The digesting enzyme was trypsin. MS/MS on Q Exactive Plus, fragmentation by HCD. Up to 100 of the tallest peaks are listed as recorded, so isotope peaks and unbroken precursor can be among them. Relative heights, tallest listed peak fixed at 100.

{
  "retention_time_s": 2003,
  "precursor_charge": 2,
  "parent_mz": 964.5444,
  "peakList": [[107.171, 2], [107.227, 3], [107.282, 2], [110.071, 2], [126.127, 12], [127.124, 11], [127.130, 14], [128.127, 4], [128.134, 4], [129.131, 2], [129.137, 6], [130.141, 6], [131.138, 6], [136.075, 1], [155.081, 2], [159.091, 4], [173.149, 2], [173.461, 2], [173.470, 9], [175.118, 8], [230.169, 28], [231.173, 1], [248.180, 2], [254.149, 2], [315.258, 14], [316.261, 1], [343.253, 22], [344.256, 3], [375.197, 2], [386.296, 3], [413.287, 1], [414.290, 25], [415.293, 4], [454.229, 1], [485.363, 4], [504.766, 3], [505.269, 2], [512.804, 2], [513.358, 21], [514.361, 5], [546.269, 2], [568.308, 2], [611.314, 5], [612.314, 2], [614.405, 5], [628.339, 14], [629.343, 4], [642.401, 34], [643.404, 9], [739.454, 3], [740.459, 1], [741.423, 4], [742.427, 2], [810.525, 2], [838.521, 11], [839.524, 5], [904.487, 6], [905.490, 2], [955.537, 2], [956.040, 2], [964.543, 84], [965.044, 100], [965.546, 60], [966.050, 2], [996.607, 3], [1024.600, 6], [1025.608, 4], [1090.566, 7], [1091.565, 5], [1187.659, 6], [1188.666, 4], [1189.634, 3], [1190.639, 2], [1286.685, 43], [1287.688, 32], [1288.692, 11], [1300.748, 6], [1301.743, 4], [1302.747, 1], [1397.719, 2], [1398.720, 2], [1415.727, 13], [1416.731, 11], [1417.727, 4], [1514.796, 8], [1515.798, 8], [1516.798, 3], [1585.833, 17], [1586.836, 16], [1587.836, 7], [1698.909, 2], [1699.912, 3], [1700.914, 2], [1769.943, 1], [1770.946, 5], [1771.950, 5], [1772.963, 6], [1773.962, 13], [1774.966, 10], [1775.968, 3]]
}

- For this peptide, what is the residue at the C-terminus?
  Arginine, R.

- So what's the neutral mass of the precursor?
  Evaluating 2 × (m/z − 1.00728) gives 1927.074 Da.

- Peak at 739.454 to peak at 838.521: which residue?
  A gap of 99.067 fits valine (V), residue mass 99.068.

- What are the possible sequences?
  #1 [TMT6plex]-IAVEPVWYLPGVAER (prob. 99%)

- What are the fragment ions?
  126.13 → tag reporter
127.12 → tag reporter
127.13 → tag reporter
128.13 → tag reporter
128.13 → tag reporter
129.13 → tag reporter
129.14 → tag reporter
130.14 → tag reporter
131.14 → tag reporter
136.08 → imm. Y
155.08 → int PG
159.09 → imm. W
175.12 → y1
230.17 → intact tag
231.17 → intact tag isotope
254.15 → int PGV
315.26 → a1
316.26 → a1 isotope
343.25 → b1
344.26 → b1 isotope
375.20 → y3
386.30 → a2
414.29 → b2
415.29 → b2 isotope
454.23 → int PGVAE
485.36 → a3
513.36 → b3
514.36 → b3 isotope
546.27 → int PVWY
611.31 → y6-NH3
612.31 → y6-NH3 isotope
614.41 → a4
628.34 → y6
629.34 → y6 isotope
642.40 → b4
643.40 → b4 isotope
739.45 → b5
740.46 → b5 isotope
741.42 → y7
742.43 → y7 isotope
810.53 → a6
838.52 → b6
839.52 → b6 isotope
904.49 → y8
905.49 → y8 isotope
955.54 → precursor-H2O++
956.04 → precursor-H2O++ isotope
964.54 → precursor++
965.04 → precursor++ isotope
965.55 → precursor++ 2nd isotope
966.05 → precursor++ 3rd isotope
996.61 → a7
1024.60 → b7
1025.61 → b7 isotope
1090.57 → y9
1091.57 → y9 isotope
1187.66 → b8
1188.67 → b8 isotope
1189.63 → y10
1190.64 → y10 isotope
1286.69 → y11
1287.69 → y11 isotope
1288.69 → y11 2nd isotope
1300.75 → b9
1301.74 → b9 isotope
1302.75 → b9 2nd isotope
1397.72 → y12-H2O
1398.72 → y12-H2O isotope
1415.73 → y12
1416.73 → y12 isotope
1417.73 → y12 2nd isotope
1514.80 → y13
1515.80 → y13 isotope
1516.80 → y13 2nd isotope
1585.83 → y14
1586.84 → y14 isotope
1587.84 → y14 2nd isotope

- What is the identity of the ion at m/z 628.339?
  Peak at m/z 628.339, assigned y6: the last 6 residues (PGVAER), charge 1+.

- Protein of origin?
  Uncharacterized protein (CTHT_0028760, G0S7T6, Chaetomium thermophilum), residues 262 to 276.

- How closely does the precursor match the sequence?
  Referenced to the computed m/z of 964.5458, the error is -1.4 ppm.

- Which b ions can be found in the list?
  b1, b2, b3, b4, b5, b6, b7, b8 and b9.